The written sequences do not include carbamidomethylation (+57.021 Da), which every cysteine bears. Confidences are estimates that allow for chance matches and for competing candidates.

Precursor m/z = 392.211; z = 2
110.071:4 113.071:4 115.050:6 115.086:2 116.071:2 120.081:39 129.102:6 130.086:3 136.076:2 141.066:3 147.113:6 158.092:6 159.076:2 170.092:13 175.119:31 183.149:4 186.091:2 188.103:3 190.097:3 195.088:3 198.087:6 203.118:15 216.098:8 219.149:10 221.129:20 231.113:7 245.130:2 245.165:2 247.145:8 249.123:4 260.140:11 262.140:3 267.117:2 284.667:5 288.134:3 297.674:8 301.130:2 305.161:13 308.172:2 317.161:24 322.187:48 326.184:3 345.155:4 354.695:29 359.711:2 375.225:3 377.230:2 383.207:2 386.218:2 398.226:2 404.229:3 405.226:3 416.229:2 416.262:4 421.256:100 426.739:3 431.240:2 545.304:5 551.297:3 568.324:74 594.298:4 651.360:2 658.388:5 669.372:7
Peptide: GGTFVFR
Confidence: very strong
Alternatives: nothing close
Modifications: none
Formula: C37H54N10O9
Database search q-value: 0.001
Interpreted peaks:
b2	115.050
immonium F	120.081
internal GT-H2O	141.066
y1-NH3	158.092
internal GT	159.076
y1	175.119
a3	188.103
b3-H2O	198.087
b3	216.098
internal FV-CO	219.149
internal TF-CO	221.129
internal TF-H2O	231.113
internal FV	247.145
internal TF	249.123
y4(2+)	284.667
y2-NH3	305.161
y2	322.187
y5-H2O(2+)	326.184
b4-H2O	345.155
y6-H2O(2+)	354.695
precursor-H2O(2+)	383.207
y3-NH3	404.229
y3	421.256
y4-NH3	551.297
y4	568.324
y5-H2O	651.360
y5	669.372

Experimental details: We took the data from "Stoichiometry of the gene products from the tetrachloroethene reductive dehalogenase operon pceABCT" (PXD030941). The sample analysed here came from Dehalobacter restrictus. Protein digestion was performed with trypsin. Fragment spectra were generated by HCD and measured on Orbitrap Exploris 480.